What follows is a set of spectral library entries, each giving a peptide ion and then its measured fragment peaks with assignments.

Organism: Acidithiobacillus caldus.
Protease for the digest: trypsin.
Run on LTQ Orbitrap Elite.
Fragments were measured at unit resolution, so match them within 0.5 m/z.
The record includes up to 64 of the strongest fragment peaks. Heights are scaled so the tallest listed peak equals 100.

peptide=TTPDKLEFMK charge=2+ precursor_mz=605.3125
175.11 1
203.06 4 b2
213.09 1
349.24 1
406.30 1
425.25 6 y3
426.28 2 y3 isotope
432.81 2
433.29 1
494.62 2
495.33 5 y8-H2O++
495.79 2
504.33 100 y8++
504.83 46
505.29 24
568.66 58
574.37 44
574.86 26
575.35 15
578.86 15
579.37 10
596.40 48 p-H2O++
596.86 31
638.42 4 b6-H2O
667.51 2 y5
682.33 1
695.46 1
698.42 3
712.49 2
724.51 1
737.48 1
739.44 6
785.50 2 b7
790.97 7
795.54 4 y6
796.57 3
797.57 1
803.97 7
852.51 17
852.97 1
861.47 2
862.55 2
868.40 1
910.63 1
932.63 1
935.58 2
1006.56 1
1007.59 31 y8
1008.59 16 y8 isotope
1008.96 2
1009.59 7
1045.64 1
1063.73 1
Assignment confidence: very high